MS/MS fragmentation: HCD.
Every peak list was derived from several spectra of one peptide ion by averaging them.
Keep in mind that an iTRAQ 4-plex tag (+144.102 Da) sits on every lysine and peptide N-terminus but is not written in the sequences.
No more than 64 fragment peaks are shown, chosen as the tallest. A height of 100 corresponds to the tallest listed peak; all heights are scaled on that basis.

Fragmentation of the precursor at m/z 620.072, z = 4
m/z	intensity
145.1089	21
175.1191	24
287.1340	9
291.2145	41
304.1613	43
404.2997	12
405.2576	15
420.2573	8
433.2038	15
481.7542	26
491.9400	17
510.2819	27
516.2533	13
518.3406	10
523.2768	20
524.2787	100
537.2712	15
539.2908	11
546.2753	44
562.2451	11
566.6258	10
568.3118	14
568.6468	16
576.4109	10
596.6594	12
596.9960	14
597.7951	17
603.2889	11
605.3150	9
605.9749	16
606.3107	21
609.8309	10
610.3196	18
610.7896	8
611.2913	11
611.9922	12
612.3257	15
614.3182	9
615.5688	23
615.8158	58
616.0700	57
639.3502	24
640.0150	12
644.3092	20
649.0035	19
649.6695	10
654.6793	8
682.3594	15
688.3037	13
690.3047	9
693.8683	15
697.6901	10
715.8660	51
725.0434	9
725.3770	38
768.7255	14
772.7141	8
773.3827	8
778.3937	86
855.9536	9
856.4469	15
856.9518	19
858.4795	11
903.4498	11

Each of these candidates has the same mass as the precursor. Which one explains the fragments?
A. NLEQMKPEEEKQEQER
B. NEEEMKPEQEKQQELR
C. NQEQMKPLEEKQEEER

C (NQEQMKPLEEKQEEER). Per candidate, the matched b and y ions number 5 for A, 1 for B and 20 for C.

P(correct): 0.99
Marked peaks:
mz,ion
145.1089,whole tag
175.1191,y1
287.1340,y2-NH3
304.1613,y2
433.2038,y3
481.7542,y6 2+
516.2533,b3
524.2787,b6 2+
537.2712,y7-H2O 2+
546.2753,y7 2+
562.2451,y4
568.3118,y11 3+
568.6468,y11 3+ isotope
596.6594,b11 3+
596.9960,b11 3+ isotope
611.9922,y12 3+
612.3257,y12 3+ isotope
615.5688,prec-H2O 4+
615.8158,prec-NH3 4+
616.0700,prec-NH3 4+ isotope
639.3502,b12 3+
644.3092,b4
654.6793,y13 3+
682.3594,b13 3+
690.3047,y5
693.8683,b9 2+
697.6901,y14 3+
715.8660,y10 2+
725.3770,b14 3+